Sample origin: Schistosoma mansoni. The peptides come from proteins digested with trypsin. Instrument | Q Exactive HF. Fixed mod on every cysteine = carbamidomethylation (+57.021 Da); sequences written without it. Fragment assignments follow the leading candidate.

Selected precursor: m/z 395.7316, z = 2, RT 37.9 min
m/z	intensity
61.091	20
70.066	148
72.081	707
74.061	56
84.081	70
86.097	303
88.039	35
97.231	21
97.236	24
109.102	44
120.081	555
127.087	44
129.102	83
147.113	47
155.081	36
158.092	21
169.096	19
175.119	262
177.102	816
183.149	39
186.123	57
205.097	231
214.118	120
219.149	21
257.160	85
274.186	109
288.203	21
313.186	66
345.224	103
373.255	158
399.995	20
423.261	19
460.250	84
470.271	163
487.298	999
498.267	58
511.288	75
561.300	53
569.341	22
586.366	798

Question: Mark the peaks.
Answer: 175.119 (y1), 274.186 (y2), 373.255 (y3), 487.298 (y4), 586.366 (y5), 205.097 (b2), 158.092 (y1-NH3), 257.160 (y2-NH3), 470.271 (y4-NH3), 569.341 (y5-NH3), 177.102 (a2), 186.123 (internal-VN-CO), 214.118 (internal-VN), 313.186 (internal-VNV), 72.081 (Imm-V), 120.081 (Imm-F)

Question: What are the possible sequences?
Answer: GFVNVVR
Chance of being right: 99%

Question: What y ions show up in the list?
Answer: y1, y2, y3, y4 and y5.

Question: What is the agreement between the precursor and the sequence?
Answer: From the calculated m/z, 395.7321, an error of -1.4 ppm follows.

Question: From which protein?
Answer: WD-repeat protein, putative (A0A3Q0KHR2), residues 189 to 195.

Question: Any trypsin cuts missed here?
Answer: There are none.